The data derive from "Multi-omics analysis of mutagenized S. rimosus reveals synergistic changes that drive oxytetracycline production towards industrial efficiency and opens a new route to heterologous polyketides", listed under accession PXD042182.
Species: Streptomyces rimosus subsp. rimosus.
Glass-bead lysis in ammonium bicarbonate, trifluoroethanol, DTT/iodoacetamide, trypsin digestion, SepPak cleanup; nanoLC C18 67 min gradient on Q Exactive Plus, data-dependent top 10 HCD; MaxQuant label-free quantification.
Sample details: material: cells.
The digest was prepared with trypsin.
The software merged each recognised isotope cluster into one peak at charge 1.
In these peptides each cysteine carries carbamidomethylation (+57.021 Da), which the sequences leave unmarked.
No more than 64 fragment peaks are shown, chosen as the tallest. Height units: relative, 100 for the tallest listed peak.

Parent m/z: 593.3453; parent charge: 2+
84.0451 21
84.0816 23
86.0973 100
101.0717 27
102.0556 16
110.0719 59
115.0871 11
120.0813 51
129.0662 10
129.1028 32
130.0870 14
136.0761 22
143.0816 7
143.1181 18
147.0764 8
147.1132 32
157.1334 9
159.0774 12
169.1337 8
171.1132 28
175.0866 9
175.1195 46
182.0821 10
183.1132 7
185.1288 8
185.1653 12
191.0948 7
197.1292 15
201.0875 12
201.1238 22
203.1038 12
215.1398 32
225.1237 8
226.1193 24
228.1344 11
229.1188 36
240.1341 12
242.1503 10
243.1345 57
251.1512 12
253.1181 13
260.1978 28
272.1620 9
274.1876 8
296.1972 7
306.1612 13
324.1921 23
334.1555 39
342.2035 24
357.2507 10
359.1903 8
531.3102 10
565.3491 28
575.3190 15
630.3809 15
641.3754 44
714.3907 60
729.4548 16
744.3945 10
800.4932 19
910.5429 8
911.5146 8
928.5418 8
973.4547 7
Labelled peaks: 84.0451 [immonium Q-17] | 84.0816 [immonium K-17] | 86.0973 [immonium L/I] | 101.0717 [immonium Q] | 129.1028 [y1-18] | 130.0870 [y1-17] | 147.1132 [y1] | 159.0774 [b2] | 240.1341 [b3-18] | 260.1978 [y2] | 357.2507 [y3] | 531.3102 [y5] | 630.3809 [y6] | 729.4548 [y7] | 800.4932 [y8] | 910.5429 [y9-18] | 911.5146 [y9-17] | 928.5418 [y9]
Likeliest peptide: GTVQAVVSSPLK, probability 0.99
PTMs: none
Elemental formula: C52H92N14O17
Theoretical neutral mass: 1184.6765 Da
Precursor error: -0.4 ppm
Matched intensity: 30%
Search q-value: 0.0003
Protein: Phosphoserine phosphatase 1 (pspA6, A0ABY3Z779)
Species: Streptomyces rimosus
Measured neutral mass: 1184.676 Da
Order taken from the database: G1-T2